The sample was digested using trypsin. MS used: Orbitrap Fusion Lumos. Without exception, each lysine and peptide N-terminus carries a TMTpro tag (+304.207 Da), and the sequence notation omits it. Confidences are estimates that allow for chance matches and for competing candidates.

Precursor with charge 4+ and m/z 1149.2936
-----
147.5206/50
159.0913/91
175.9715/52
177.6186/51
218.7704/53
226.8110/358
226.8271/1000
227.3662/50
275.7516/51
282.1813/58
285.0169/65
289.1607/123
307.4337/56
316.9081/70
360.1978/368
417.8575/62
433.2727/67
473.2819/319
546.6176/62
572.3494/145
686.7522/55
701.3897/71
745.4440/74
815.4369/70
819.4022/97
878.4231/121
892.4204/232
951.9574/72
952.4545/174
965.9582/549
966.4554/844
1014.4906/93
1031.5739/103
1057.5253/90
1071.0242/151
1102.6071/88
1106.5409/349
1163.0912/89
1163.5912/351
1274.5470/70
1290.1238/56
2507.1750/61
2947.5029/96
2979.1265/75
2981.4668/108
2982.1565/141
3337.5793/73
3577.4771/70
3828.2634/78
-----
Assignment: QAADEVLAGQHDDEFPLAIWQTGSGTQSNM[+15.9949]NM[+15.9949]NEVLANR
Assignment confidence: 90%
Elemental formula: C187[13C]7H302N54[15N]2O69S2 | Theoretical neutral mass: 4593.1461 Da | Precursor error: -0.2 ppm | Matched intensity: 50% | Neutral mass: 4593.145 Da | Residues whose order the peaks leave open: A2-L7, G9-E14, W20-M32, N38-R39
Annotated peaks: 966.4554 is b15^2 M+1, 965.9582 is b15^2, 360.1978 is y3, 1106.5409 is b18^2, 473.2819 is y4, 892.4204 is b14^2, 1071.0242 is b17^2, 572.3494 is y5, 289.1607 is y2, 1031.5739 is b7, 1014.4906 is b16^2, 159.0913 is W immonium, 1163.0912 is b19^2, 1102.6071 is b8, 701.3897 is y6, 815.4369 is y7, 433.2727 is b1, 282.1813 is int. PLA